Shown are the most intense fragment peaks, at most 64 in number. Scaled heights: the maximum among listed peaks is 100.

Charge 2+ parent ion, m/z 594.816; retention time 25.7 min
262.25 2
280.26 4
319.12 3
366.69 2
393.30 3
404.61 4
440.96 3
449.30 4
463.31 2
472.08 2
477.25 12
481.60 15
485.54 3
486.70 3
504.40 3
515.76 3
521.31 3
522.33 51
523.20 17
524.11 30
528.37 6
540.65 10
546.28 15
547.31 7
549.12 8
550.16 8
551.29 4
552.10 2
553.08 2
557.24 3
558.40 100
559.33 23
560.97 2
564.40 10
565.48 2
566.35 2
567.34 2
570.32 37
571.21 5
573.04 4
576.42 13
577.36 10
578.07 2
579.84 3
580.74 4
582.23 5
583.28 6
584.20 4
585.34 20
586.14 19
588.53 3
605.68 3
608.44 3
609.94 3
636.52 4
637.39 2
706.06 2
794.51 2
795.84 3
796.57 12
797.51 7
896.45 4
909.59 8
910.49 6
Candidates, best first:
- AAHLC[+57.0215]AEAALR[+6.0201] | 99%
Modified residues: carbamidomethylation on C5 and a heavy SILAC label on R11
Share of listed intensity explained: 13%
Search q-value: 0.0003
Protein: Proliferation-associated protein 2G4 (Pa2g4, P50580)
Location: 145-155
Species: Mus musculus
Neutral mass: 1187.617 Da
Peak identities: b3-H2O at 262.25 | b3 at 280.26 | b4 at 393.30 | y9++ at 524.11 | y6 at 636.52 | y7 at 796.57 | y7 13C at 797.51 | y8 at 909.59 | y8 13C at 910.49

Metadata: This one is from Mus musculus. The sample: strain: TtT/GF; material: cultured cells; silac mix: vehicle (light) and SB431542 TGFβ receptor I inhibitor (heavy); fraction: fraction 15. Proteins were cut into peptides with trypsin. Spectrometer: LTQ Orbitrap. Low-resolution MS/MS; allow 0.5 m/z on fragment masses.